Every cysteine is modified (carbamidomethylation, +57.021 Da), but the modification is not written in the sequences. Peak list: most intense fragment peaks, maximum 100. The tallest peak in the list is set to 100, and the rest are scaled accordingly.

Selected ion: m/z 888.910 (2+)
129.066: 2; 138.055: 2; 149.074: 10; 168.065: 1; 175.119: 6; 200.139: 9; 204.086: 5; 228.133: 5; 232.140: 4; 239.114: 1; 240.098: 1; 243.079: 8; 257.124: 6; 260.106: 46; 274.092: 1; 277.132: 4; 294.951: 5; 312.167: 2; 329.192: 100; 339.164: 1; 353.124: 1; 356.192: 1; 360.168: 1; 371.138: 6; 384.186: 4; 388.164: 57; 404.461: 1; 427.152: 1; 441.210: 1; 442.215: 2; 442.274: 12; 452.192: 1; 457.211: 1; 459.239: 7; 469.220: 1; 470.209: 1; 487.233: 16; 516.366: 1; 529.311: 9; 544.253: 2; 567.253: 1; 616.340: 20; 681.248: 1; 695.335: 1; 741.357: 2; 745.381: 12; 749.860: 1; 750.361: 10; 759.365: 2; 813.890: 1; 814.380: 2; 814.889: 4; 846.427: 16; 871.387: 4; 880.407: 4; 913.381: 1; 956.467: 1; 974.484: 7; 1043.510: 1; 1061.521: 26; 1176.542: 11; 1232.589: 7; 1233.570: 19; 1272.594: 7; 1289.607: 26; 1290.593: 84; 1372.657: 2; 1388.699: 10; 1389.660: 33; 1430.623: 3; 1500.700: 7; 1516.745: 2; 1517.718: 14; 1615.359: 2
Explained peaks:
ion	m/z
y1+	175.119
int QV-CO	200.139
int QV	228.133
y2+	232.140
b2-NH3+	243.079
int QQ	257.124
b2+	260.106
y3-NH3+	312.167
y3+	329.192
int QQV	356.192
a3+	360.168
b3-NH3+	371.138
b3+	388.164
y4+	442.274
a4+	459.239
b4-H2O+	469.220
b4-NH3+	470.209
b4+	487.233
y5+	529.311
b5+	544.253
y6+	616.340
y14++	695.335
y7+	745.381
y15-H2O++	750.361
y15++	759.365
y16-H2O++	814.380
y16-H2O++ 13C	814.889
y8+	846.427
b9-H2O+	913.381
y9+	974.484
y10-H2O+	1043.510
y10+	1061.521
y11+	1176.542
y12+	1233.570
y13+	1290.593
y14+	1389.660
b14-H2O+	1430.623
y15-NH3+	1500.700
y15+	1517.718
Peptide: MQQVGGN[+0.9840]SQTESSLPGR (0.99)
Chemical formula: C70H117N23O29S; Matched intensity: 83%; Cleavages seen: 15 of 16; Taxon: Homo sapiens; Residues whose order the peaks leave open: M1-Q2

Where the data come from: This one is from Homo sapiens. Proteins were cut into peptides with trypsin. Fragmentation type: HCD.